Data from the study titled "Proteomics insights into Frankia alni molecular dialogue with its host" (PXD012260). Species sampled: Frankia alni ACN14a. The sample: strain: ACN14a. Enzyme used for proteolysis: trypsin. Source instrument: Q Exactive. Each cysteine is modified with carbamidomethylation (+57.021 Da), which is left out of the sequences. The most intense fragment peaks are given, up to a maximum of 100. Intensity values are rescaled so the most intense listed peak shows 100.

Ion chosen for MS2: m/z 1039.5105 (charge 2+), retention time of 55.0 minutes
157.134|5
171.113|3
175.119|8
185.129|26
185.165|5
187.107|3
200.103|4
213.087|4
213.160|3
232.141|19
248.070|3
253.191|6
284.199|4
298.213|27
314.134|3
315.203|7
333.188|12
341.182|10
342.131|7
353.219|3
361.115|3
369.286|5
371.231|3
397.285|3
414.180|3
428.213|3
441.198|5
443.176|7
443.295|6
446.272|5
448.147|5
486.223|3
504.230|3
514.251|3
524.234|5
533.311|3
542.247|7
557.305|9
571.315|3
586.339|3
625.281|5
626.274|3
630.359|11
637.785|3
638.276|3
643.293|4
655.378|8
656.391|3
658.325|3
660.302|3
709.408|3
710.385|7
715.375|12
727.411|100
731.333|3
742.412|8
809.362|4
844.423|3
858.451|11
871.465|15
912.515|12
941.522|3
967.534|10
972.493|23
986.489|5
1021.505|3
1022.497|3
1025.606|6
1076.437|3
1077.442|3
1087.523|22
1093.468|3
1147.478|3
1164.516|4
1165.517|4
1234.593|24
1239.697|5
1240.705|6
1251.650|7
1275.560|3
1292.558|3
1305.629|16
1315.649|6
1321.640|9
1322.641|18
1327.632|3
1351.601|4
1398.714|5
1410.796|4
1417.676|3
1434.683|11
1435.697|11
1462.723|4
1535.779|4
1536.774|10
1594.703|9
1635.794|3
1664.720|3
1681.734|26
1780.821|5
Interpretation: IALVSCEAFDNMPPSLTGR (very high, 99%)
Precursor mass error: +4.4 ppm; Share of listed intensity explained: 55%; Bonds covered: 17 of 18; Organism: Frankia alni; Measured neutral mass: 2077.006 Da; Residues the ladder does not order: I1-A2
Fragment matches:
y1	175.119
y2	232.141
y3	333.188
y4	446.272
y5	533.311
y6	630.359
y7	727.411
y8	858.451
y9	972.493
y10	1087.523
y11	1234.593
y12	1305.629
y13	1434.683
y14	1594.703
y15	1681.734
b2	185.129
b3	298.213
b4	397.285
b8	844.423
b12	1351.601
y7-H2O	709.408
y7-NH3	710.385
y15-NH3	1664.720
a2	157.134
a4	369.286
internal LV-CO	185.165
internal VS	187.107
internal LV	213.160
internal SC	248.070
internal ALV	284.199
internal CEA	361.115
internal ALVS	371.231
internal SCEA	448.147
y13+i	1435.697
Probable second peptide in the scan: TPDEVTISFTDGVPTGLDGR/2 at m/z 1039.01, with b3 314.134, b4 443.176, b5 542.247, b6 643.293, y7 715.375, y9 871.465, y10 986.489, y13 1321.640, y15 1535.779